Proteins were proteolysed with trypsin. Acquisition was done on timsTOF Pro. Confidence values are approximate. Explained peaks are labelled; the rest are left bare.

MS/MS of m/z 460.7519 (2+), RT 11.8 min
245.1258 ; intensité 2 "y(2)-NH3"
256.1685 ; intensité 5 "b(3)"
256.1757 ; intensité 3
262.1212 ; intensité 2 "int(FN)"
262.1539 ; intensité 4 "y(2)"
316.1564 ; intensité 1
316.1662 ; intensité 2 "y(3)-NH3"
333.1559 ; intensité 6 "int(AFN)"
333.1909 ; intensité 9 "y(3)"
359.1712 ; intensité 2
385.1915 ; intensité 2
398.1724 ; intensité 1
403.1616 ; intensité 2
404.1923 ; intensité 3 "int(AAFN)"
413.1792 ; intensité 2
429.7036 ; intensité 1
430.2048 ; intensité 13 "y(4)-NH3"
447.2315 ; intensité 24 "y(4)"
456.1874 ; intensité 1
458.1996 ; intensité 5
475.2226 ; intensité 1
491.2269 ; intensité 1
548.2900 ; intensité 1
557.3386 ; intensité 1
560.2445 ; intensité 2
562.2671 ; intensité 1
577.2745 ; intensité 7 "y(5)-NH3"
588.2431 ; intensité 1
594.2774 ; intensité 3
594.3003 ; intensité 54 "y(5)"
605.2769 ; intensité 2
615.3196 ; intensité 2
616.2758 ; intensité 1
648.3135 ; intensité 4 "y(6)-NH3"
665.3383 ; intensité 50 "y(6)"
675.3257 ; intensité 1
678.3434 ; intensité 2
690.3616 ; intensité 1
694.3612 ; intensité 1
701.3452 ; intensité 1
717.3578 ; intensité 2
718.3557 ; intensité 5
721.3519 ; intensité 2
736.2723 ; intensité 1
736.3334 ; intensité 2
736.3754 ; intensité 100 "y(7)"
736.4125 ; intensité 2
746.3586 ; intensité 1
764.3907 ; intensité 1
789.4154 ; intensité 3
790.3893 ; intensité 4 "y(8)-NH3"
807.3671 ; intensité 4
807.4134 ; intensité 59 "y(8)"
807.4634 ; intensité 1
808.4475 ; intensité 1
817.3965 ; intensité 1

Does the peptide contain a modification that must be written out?
The answer is no.

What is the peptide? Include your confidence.
LAAAFNASR 99%

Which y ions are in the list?
y2, y3, y4, y5, y6, y7 and y8.

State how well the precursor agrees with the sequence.
From the calculated m/z, 460.7511, an error of +1.8 ppm follows.

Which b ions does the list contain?
b3.